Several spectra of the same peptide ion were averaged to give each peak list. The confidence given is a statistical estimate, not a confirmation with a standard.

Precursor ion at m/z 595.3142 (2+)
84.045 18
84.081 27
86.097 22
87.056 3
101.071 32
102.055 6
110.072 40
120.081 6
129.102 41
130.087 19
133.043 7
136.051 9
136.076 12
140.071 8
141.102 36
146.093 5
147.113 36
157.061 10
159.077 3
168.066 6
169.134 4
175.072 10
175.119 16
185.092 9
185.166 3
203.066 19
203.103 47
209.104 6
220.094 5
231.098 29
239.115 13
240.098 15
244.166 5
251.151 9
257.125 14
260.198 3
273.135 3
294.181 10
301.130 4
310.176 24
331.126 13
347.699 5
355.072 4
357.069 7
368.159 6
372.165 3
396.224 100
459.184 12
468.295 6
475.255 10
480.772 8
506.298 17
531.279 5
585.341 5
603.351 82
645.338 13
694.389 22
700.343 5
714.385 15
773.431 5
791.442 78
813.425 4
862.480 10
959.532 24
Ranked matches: {"TEPAPPEHAIK": "near certain, 99%"}
Mods: none
Order not shown by the fragments: T1-E2, P6-E7, H8-A9
Assigned peaks: [(84.045, "immonium E-H2O"), (84.081, "immonium K-NH3"), (86.097, "immonium L/I"), (102.055, "immonium E"), (110.072, "immonium H"), (129.102, "y1-H2O"), (130.087, "y1-NH3"), (147.113, "y1"), (203.103, "a2"), (209.104, "int HA"), (231.098, "b2"), (260.198, "y2"), (347.699, "y6 2+"), (396.224, "y7 2+"), (468.295, "y4"), (645.338, "int PPEHAI"), (694.389, "y6"), (773.431, "y7-H2O"), (791.442, "y7"), (862.480, "y8"), (959.532, "y9")]

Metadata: The sample originates from Escherichia coli. Which fragmentation method? HCD.